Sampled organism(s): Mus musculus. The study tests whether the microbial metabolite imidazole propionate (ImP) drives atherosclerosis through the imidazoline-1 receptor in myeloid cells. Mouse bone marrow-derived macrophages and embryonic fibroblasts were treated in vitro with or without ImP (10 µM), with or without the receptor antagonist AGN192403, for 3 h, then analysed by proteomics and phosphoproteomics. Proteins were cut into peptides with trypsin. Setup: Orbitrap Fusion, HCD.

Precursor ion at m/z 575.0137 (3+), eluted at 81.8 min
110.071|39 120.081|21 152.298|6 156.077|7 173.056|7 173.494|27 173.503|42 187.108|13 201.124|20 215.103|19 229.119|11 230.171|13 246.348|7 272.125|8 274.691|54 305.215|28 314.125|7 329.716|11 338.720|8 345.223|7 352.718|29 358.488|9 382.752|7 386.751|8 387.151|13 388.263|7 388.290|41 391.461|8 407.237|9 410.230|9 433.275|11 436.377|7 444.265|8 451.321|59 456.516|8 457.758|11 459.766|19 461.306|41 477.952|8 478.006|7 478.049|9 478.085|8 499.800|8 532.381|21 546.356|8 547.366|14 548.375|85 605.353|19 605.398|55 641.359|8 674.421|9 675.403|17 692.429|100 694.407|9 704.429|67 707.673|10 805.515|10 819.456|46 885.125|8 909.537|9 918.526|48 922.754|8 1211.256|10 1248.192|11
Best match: VK(+304.21)GDVDISGPK(+304.21)
Est. probability: 95%
Mods: a TMTpro tag on K2 and a TMTpro tag on K11 | Formula: C64[13C]14H133N15[15N]4O23 | Calculated mass: 1722.0173 Da | Precursor error: +1.2 ppm | From protein: AHNAK nucleoprotein (Ahnak, E9Q616) | Residues: 3035-3045 | Precursor neutral mass: 1722.019 Da
Assignments: 173.056: GD internal; 187.108: DV-CO internal; 201.124: IS internal; 215.103: DV internal; 229.119: DI internal; 272.125: GDV internal; 274.691: y2^2; 305.215: intact tag; 352.718: b4^2; 387.151: GDVD internal; 451.321: y1; 459.766: b6^2; 532.381: b2; 548.375: y2; 605.398: y3; 674.421: y4-H2O; 675.403: y4-NH3; 692.429: y4; 704.429: b4; 805.515: y5; 918.526: b6